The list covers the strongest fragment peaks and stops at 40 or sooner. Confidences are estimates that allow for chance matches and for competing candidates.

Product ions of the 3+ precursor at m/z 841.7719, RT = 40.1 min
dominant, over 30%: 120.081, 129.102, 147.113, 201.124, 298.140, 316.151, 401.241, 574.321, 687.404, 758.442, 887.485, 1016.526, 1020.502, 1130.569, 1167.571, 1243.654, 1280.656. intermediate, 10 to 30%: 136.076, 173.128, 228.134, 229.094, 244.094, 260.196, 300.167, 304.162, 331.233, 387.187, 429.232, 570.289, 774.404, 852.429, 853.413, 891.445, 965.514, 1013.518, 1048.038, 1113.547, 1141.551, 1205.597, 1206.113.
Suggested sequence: LSDIADNKYFLLNEEAINEAIK, probability 99%
Formula: C113H179N27O38 | Calculated monoisotopic mass: 2522.2904 Da | Error: +1.4 ppm | Backbone bonds with an ion: 15 of 21 | Source protein: NUDIX hydrolase (Celly_0568, F0RAL0) | Protein positions: 17-38 | Organism: Cellulophaga lytica | Stretches of unproven order: L1-S2, A5-Y9, N18-E19
Peak assignments:
m/z 147.113: y(1)
m/z 260.196: y(2)
m/z 331.233: y(3)
m/z 574.321: y(5)
m/z 687.404: y(6)
m/z 758.442: y(7)
m/z 887.485: y(8)
m/z 1016.526: y(9)
m/z 1130.569: y(10)
m/z 1243.654: y(11)
m/z 1048.038: y(18)++
m/z 201.124: b(2)
m/z 316.151: b(3)
m/z 429.232: b(4)
m/z 1020.502: b(9)
m/z 1167.571: b(10)
m/z 1280.656: b(11)
m/z 129.102: y(1)-H2O
m/z 1113.547: y(10)-NH3
m/z 298.140: b(3)-H2O
m/z 173.128: a(2)
m/z 401.241: a(4)
m/z 228.134: internal-LN
m/z 244.094: internal-NE
m/z 387.187: internal-SDIA
m/z 120.081: F immonium
m/z 136.076: Y immonium

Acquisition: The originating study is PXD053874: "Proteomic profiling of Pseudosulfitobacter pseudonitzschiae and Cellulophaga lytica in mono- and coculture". Species in the dataset: Cellulophaga lytica and Pseudosulfitobacter pseudonitzschiae. Sample details: material: cells from agar colonies; medium: RMAR agar (1.2% agar). The sample was digested using trypsin. Acquired on Orbitrap Exploris 480 with HCD.